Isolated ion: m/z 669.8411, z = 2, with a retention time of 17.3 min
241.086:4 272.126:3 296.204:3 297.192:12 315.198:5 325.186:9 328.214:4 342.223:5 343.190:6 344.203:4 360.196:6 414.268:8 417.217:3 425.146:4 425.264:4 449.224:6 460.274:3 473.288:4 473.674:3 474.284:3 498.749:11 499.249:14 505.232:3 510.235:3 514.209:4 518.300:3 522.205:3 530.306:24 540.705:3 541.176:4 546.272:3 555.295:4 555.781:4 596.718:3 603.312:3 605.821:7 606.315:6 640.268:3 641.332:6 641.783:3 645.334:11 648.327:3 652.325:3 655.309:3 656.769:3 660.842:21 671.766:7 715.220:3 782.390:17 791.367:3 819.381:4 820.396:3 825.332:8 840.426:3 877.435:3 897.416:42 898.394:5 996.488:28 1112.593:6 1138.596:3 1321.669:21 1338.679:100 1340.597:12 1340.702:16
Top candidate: GATIVN[+0.9840]HDGIGQR - 99%
Molecular formula: C55H91N19O20
Monoisotopic mass: 1337.6688 Da
Error: -0.8 ppm
Backbone bonds with an ion: 10 of 12
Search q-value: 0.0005
Species: Brucella abortus
Precursor neutral mass: 1337.668 Da
Assigned peaks:
241.086 4 none
272.126 3 none
296.204 3 none
297.192 12 none
315.198 5 none
325.186 9 b4-H2O+
328.214 4 none
342.223 5 none
343.190 6 none
344.203 4 none
360.196 6 y3+
414.268 8 none
417.217 3 none
425.146 4 none
425.264 4 none
449.224 6 none
460.274 3 none
473.288 4 y4+
473.674 3 none
474.284 3 none
498.749 11 y9++
499.249 14 none
505.232 3 none
510.235 3 b11-NH3++
514.209 4 none
518.300 3 none
522.205 3 none
530.306 24 y5+
540.705 3 none
541.176 4 none
546.272 3 none
555.295 4 y10++
555.781 4 none
596.718 3 none
603.312 3 none
605.821 7 y11++
606.315 6 none
640.268 3 none
641.332 6 y12++
641.783 3 none
645.334 11 y6+
648.327 3 none
652.325 3 none
655.309 3 none
656.769 3 none
660.842 21 prec-H2O++
671.766 7 none
715.220 3 none
782.390 17 y7+
791.367 3 b8-H2O+
819.381 4 none
820.396 3 none
825.332 8 none
840.426 3 none
877.435 3 none
897.416 42 y8+
898.394 5 none
996.488 28 y9+
1112.593 6 none
1138.596 3 none
1321.669 21 none
1338.679 100 prec+
1340.597 12 none
1340.702 16 none

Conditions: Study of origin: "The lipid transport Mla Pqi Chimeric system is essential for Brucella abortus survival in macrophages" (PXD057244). The sample was prepared from Brucella abortus. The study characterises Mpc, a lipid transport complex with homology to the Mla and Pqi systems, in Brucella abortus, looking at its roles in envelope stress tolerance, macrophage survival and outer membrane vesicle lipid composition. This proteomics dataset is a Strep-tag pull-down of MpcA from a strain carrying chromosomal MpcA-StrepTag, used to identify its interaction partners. Sample conditions: material: cell lysate; extract: Strep-tag affinity pull-down of MpcA (MagStrep XT beads). The protease used was trypsin. Which instrument? timsTOF Pro.